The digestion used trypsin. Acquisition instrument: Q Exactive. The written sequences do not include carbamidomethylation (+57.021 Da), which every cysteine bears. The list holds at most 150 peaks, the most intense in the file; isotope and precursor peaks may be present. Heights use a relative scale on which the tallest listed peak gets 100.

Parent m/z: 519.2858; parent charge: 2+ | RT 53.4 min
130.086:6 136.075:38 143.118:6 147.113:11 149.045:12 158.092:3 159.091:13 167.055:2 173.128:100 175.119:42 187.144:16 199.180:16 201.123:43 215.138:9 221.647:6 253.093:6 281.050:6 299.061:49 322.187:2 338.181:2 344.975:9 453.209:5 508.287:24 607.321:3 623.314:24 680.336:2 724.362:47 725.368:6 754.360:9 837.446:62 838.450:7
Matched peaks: Imm-Y at 136.075, y1-NH3 at 158.092, a2 at 173.128, y1 at 175.119, internal-IT-CO at 187.144, b2 at 201.123, internal-IT at 215.138, y4 at 508.287, y5 at 623.314, y6 at 724.362, y6 isotope at 725.368, y7 at 837.446, y7 isotope at 838.450
Sequences that fit:
* SIITDVYAR - 0.90
Modified residues: none | Molecular formula: C46H76N12O15 | Monoisotopic mass: 1036.5553 Da | Precursor mass error: +1.7 ppm | Explained intensity: 72% | Observed mass: 1036.557 Da | Residues the ladder does not order: S1-I2, V6-A8